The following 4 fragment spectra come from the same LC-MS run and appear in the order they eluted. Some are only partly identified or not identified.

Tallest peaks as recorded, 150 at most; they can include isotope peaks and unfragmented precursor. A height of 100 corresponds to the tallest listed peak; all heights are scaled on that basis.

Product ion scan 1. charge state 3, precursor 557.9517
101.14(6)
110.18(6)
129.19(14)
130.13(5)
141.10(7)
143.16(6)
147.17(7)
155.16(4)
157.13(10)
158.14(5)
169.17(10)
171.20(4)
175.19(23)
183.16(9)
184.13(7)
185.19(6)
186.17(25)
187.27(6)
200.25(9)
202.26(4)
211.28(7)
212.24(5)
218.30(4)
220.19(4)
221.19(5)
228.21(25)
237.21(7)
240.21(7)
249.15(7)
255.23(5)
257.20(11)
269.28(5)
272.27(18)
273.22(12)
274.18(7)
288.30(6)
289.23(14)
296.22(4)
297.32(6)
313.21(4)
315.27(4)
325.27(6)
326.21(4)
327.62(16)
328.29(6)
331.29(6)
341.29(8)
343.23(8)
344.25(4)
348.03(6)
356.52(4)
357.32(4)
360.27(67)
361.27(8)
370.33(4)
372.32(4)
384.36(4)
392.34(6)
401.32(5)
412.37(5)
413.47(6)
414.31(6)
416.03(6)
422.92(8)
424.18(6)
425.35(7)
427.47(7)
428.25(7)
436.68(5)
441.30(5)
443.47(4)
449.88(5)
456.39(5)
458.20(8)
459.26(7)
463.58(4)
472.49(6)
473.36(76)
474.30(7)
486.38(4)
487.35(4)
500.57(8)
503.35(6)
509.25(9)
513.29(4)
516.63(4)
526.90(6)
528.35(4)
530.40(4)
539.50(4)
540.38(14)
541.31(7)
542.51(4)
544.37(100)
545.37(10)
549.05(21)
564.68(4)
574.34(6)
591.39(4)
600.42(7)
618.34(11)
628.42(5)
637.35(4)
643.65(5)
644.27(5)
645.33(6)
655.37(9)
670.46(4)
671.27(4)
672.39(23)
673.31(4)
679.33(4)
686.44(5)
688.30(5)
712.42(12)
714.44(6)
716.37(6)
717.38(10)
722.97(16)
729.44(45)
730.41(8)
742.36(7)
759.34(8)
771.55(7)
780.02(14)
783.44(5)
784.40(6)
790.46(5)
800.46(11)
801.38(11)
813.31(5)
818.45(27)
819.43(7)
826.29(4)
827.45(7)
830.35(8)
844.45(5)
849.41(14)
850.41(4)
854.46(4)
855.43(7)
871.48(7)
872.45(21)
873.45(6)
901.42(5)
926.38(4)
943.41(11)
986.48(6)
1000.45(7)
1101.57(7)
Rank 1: INSAK[Carbamidomethyl]DDAAGQAIANR
How sure: favoured, 70%
Runners-up: something unlisted, outside chance, 30%
Neutral mass: 1670.833 Da
Matched peaks: y1 +R = 175.19 | y2 +N = 289.23 | y3 +A = 360.27 | y4 +I = 473.36 | y5 +A = 544.37 | y6 +Q = 672.39 | y7 +G = 729.44 | y8 +A = 800.46 | y9 +A = 871.48 | y10 +D = 986.48 | y11 +D = 1101.57 | y14++ +SAK[Carbamidomethyl] = 722.97 | y15++ +N = 780.02 | b2 +IN = 228.21 | b3 +S = 315.27 | b6 +AK[Carbamidomethyl]D = 686.44 | b7 +D = 801.38 | b8 +A = 872.45 | b9 +A = 943.41 | b10 +G = 1000.45 | y1-H2O = 157.13 | y2-NH3 = 272.27 | y6-NH3 = 655.37 | y7-NH3 = 712.42 | a2 = 200.25 | y3 M+1 = 361.27 | y4 M+1 = 474.30 | y5 M+1 = 545.37 | y6 M+1 = 673.31 | y7 M+1 = 730.41 | b8 M+1 = 873.45

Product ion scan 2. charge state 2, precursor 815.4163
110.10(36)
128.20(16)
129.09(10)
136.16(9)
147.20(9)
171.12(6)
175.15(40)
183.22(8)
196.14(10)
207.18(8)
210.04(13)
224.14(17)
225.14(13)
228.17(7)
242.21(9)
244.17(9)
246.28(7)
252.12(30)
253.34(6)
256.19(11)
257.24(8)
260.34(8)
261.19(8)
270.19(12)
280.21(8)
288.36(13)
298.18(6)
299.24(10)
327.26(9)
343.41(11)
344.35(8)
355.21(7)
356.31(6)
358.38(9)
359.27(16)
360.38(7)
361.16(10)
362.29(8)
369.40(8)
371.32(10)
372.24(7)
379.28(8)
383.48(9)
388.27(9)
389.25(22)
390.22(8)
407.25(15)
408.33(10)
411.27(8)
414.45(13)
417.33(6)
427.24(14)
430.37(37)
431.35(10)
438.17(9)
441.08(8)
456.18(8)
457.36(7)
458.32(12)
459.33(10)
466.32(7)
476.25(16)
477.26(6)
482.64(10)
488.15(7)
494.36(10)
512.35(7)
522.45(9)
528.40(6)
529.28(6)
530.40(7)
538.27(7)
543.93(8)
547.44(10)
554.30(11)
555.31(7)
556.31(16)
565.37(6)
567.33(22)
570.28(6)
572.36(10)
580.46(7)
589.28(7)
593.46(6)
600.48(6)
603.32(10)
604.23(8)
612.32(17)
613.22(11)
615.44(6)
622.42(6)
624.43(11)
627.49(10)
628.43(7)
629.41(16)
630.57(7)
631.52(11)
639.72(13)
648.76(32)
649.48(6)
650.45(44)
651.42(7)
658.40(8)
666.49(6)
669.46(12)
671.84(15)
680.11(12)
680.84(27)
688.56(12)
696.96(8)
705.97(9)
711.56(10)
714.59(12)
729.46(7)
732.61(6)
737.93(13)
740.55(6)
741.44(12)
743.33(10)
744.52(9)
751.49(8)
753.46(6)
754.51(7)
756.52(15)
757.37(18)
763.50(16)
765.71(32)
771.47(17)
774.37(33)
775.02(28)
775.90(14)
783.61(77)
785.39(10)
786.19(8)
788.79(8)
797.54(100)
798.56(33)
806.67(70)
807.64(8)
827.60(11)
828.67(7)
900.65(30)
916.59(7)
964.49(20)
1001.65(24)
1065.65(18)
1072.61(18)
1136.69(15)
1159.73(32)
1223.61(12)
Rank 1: [Acetyl]-LNHSATHLM[Oxidation]HAALR
How sure: favoured, 75%
Runners-up: something unlisted, outside chance, 25%
Neutral mass: 1628.818 Da
Matched peaks: y1 +R = 175.15 | y2 +L = 288.36 | y3 +A = 359.27 | y4 +A = 430.37 | y5 +H = 567.33 | y6 +M[Oxidation] = 714.59 | y7 +L = 827.60 | y7++ = 414.45 | y8 +H = 964.49 | y9 +T = 1065.65 | y10 +A = 1136.69 | y11 +S = 1223.61 | b2 +[Acetyl]-LN = 270.19 | b3 +H = 407.25 | b4 +S = 494.36 | b5 +A = 565.37 | b6 +T = 666.49 | b8 +HL = 916.59 | b2-H2O = 252.12 | b3-H2O = 389.25 | b4-H2O = 476.25 | b5-H2O = 547.44 | b6-NH3 = 649.48 | b7-H2O = 785.39 | a1 = 128.20 | a2 = 242.21 | a3 = 379.28 | a4 = 466.32 | p-H2O++ = 806.67 | immonium H = 110.10 | y4 M+1 = 431.35 | y7 M+1 = 828.67

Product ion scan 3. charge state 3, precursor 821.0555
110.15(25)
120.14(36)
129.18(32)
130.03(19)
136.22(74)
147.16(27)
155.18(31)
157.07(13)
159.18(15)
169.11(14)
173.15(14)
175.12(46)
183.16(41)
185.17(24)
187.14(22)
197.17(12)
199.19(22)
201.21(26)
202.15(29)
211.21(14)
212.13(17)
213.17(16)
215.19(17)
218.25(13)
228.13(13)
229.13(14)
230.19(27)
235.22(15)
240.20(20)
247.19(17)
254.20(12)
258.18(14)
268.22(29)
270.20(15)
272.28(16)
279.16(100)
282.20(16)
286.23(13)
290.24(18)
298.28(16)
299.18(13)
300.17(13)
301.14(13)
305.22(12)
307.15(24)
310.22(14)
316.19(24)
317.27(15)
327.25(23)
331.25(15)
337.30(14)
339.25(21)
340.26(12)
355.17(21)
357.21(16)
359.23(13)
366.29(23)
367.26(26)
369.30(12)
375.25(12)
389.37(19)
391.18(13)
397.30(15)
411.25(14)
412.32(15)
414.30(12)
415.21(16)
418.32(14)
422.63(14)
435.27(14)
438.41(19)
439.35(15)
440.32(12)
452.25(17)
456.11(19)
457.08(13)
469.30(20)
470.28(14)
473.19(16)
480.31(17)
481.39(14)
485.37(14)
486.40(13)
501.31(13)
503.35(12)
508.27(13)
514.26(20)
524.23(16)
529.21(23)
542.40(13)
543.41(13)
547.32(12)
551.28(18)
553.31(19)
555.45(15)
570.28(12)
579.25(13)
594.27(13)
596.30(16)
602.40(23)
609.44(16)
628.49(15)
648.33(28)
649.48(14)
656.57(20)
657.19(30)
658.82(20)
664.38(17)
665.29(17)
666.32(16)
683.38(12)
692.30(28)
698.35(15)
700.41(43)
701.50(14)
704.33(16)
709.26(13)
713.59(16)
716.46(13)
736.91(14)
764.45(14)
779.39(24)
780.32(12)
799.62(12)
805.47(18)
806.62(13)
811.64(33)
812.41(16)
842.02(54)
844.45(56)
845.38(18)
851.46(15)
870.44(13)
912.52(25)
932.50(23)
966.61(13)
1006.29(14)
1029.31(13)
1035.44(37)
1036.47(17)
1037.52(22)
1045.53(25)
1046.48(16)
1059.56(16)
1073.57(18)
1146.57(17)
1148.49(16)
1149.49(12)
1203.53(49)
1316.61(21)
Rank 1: unassigned
Neutral mass: 2460.145 Da

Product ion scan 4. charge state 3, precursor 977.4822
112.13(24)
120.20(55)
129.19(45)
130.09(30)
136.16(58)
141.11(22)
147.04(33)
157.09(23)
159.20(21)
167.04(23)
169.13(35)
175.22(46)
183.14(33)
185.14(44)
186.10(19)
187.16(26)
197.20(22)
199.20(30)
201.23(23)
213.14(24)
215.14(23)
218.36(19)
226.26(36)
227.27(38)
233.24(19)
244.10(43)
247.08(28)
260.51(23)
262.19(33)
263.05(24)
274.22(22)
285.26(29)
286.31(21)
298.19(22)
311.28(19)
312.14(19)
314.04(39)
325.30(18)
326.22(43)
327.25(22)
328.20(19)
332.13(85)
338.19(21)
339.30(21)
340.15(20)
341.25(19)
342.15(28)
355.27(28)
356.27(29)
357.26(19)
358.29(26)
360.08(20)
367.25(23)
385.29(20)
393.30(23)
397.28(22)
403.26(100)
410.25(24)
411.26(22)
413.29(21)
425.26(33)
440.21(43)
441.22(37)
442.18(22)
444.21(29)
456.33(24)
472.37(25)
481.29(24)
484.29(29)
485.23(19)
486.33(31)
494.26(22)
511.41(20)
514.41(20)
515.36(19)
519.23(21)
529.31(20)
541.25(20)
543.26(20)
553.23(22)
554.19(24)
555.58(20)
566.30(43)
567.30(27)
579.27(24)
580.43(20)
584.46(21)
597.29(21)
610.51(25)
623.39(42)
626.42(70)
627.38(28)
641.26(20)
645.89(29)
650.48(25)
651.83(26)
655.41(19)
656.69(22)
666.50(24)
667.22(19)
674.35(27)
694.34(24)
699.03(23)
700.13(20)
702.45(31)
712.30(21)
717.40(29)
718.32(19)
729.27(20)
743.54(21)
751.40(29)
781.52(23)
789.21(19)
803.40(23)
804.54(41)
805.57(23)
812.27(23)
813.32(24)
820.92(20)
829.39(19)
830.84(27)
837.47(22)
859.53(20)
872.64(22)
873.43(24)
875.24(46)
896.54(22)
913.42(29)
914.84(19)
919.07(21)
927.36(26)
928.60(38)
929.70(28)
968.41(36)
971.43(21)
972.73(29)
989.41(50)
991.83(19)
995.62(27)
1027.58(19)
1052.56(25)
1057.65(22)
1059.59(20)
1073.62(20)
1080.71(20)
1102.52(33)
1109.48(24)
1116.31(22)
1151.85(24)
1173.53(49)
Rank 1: [Delta:H(2)C(2)]-TGFAYGAGVQINPVENIAINASYEYSR
How sure: probable, 90%
Neutral mass: 2929.425 Da
Matched peaks: y1 +R = 175.22 | y2 +S = 262.19 | y3 +Y = 425.26 | y4 +E = 554.19 | y5 +Y = 717.40 | y6 +S = 804.54 | y7 +A = 875.24 | y8 +N = 989.41 | y9 +I = 1102.52 | y10 +A = 1173.53 | b2 +[Delta:H(2)C(2)]-TG = 185.14 | b3 +F = 332.13 | b4 +A = 403.26 | b5 +Y = 566.30 | b6 +G = 623.39 | b7 +A = 694.34 | b8 +G = 751.40 | b13++ = 651.83 | b11-H2O = 1073.62 | a2 or y1-H2O = 157.09 | immonium F = 120.20 | immonium Y = 136.16 | y6 M+1 = 805.57

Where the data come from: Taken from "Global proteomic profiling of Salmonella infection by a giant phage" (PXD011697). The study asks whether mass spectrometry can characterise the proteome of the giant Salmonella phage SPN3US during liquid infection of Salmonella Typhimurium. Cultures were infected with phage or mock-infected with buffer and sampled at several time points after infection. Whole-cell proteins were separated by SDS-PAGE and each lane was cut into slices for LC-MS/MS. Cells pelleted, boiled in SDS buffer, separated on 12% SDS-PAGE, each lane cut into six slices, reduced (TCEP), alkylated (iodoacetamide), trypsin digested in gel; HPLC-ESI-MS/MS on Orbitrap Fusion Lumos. Sample details: organism: Salmonella enterica serovar Typhimurium; material: cells; medium: M9CA medium with glucose. The protease here was trypsin. Instrument for these spectra: Orbitrap Fusion Lumos. Low-resolution MS/MS; allow 0.5 m/z on fragment masses.